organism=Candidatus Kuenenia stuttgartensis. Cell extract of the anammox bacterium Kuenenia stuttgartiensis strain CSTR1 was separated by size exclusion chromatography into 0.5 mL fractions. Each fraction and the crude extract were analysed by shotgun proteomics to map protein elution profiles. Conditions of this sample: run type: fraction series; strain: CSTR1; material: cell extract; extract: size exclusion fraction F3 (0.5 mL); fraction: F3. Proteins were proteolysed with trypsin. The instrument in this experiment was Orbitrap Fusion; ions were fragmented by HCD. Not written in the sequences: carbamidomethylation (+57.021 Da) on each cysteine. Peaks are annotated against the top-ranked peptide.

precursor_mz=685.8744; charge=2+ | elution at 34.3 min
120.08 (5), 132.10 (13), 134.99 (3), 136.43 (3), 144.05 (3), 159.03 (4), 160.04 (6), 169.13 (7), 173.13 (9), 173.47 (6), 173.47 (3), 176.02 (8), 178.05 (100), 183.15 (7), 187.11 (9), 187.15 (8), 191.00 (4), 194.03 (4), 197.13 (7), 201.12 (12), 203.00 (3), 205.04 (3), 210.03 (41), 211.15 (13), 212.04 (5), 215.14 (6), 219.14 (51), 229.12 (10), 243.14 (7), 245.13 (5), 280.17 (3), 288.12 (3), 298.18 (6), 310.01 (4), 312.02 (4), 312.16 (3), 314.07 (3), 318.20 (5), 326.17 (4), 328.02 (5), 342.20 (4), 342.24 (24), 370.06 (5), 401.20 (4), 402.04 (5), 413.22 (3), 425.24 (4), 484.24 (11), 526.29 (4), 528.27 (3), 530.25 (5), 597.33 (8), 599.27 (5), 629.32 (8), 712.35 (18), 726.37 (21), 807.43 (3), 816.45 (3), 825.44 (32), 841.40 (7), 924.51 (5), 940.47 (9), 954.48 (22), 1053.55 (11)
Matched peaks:
132.10 y1
219.14 y2
318.20 y3
229.12 b2
326.17 b3
425.24 b4
526.29 b5
712.35 b7
825.44 b8
954.48 b9
1053.55 b10
807.43 b8-H2O
201.12 a2
298.18 a3
288.12 int TGE
312.16 int DPV
342.20 int IEV
401.20 int TGEI
484.24 int PVTGE
597.33 int PVTGEI
Ranking:
- IDPVTGEIEVVSL (99%)
Elemental formula: C61H103N13O22
Precursor error: +0.1 ppm
Bonds covered: 10 of 12
Species: Kuenenia stuttgartiensis
Observed mass: 1369.734 Da
Termini: one end was not made by the enzyme
Stretches of unproven order: I1-D2, G6-E7